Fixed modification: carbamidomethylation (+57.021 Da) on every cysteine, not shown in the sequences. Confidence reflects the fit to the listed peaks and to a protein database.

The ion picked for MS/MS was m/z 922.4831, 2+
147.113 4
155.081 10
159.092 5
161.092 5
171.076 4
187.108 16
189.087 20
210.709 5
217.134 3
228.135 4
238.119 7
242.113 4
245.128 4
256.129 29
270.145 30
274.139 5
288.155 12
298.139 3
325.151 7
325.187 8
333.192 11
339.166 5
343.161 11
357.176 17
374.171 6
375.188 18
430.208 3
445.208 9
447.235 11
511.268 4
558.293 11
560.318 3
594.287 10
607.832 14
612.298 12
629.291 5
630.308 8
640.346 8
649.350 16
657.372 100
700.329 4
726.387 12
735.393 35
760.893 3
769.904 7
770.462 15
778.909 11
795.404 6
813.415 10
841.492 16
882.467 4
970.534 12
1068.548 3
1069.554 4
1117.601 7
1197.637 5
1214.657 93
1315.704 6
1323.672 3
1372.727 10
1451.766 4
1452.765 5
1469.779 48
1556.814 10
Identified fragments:
| m/z | ion |
|---|---|
| 147.11 | y(1) |
| 333.19 | y(2) |
| 447.24 | y(3) |
| 560.32 | y(4) |
| 657.37 | y(5) |
| 770.46 | y(6) |
| 841.49 | y(7) |
| 970.53 | y(8) |
| 1117.60 | y(9) |
| 1214.66 | y(10) |
| 607.83 | y(10)++ |
| 1315.70 | y(11) |
| 1372.73 | y(12) |
| 1469.78 | y(13) |
| 735.39 | y(13)++ |
| 1556.81 | y(14) |
| 778.91 | y(14)++ |
| 189.09 | b(2) |
| 288.16 | b(3) |
| 375.19 | b(4) |
| 630.31 | b(7) |
| 430.21 | y(3)-NH3 |
| 640.35 | y(5)-NH3 |
| 1197.64 | y(10)-NH3 |
| 649.35 | y(11)-H2O++ |
| 1451.77 | y(13)-H2O |
| 1452.77 | y(13)-NH3 |
| 726.39 | y(13)-H2O++ |
| 769.90 | y(14)-H2O++ |
| 171.08 | b(2)-H2O |
| 270.15 | b(3)-H2O |
| 357.18 | b(4)-H2O |
| 612.30 | b(7)-H2O |
| 161.09 | a(2) |
| 155.08 | int(PG) |
| 187.11 | int(SV) |
| 217.13 | int(PF-CO) |
| 228.14 | int(LN) |
| 238.12 | int(PGT-H2O) |
| 242.11 | int(SPG) |
| 245.13 | int(PF) |
| 256.13 | int(PGT) |
| 274.14 | int(SVS) |
| 325.19 | int(PLN) |
| 343.16 | int(SPGT) |
| 374.17 | int(PFE) |
| 445.21 | int(PFEA) |
| 511.27 | int(PLNW) |
| 558.29 | int(PFEAL) |
| 629.29 | int(PGTPFE) |
| 159.09 | immonium W |
Possible identities:
1. TSVSPGTPFEALPLNWK [confident]
Molecular formula: C86H130N20O25
Theoretical neutral mass: 1842.9516 Da
Precursor error: +0.0 ppm
Intensity explained: 92%
Cleavages seen: 15 of 16
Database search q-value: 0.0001
Source protein: Rubredoxin (rub, P73068)
Measured neutral mass: 1842.952 Da
Stretches of unproven order: T1-S2

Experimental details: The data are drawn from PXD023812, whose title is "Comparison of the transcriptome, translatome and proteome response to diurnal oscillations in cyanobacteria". Taxon: Synechocystis sp. PCC 6803 substr. GT-I. Recorded for this sample: strain: PCC 6803 substrain GT-I; material: cells; medium: BG-11; setting: turbidostat photobioreactor, artificial day-night light regime, 7% CO2. Enzymatic digestion was performed using trypsin. Tandem mass spectra were obtained on Q Exactive HF by means of HCD fragmentation.